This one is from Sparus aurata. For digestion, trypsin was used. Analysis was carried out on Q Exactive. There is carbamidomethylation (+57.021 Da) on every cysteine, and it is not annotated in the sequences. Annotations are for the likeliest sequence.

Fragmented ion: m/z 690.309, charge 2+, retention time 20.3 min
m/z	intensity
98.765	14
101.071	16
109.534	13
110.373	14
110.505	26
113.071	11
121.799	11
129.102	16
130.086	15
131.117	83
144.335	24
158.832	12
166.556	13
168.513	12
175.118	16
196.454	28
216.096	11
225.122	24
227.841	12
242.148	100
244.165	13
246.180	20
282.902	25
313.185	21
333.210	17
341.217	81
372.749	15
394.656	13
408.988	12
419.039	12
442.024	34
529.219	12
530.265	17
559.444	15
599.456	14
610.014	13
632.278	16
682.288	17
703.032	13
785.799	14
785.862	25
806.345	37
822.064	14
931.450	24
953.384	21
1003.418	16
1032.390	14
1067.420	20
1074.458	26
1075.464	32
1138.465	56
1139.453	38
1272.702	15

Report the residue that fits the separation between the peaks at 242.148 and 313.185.
Observed 71.037, residue mass 71.037, matched to alanine (A).

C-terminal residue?
Lysine [K].

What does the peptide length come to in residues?
Its length is 12 residues.

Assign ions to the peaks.
101.07: Imm-Q | 129.10: y1-H2O | 130.09: y1-NH3 | 225.12: b2-NH3 | 242.15: b2 | 246.18: y2 | 313.19: b3 | 333.21: y3 | 806.35: y7 | 953.38: y8 | 1067.42: y9 | 1074.46: y10-CH4SO | 1075.46: y10-CH4SO iso1 | 1138.47: y10

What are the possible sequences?
#1 LQANM[+15.9949]DQDDSVK: firm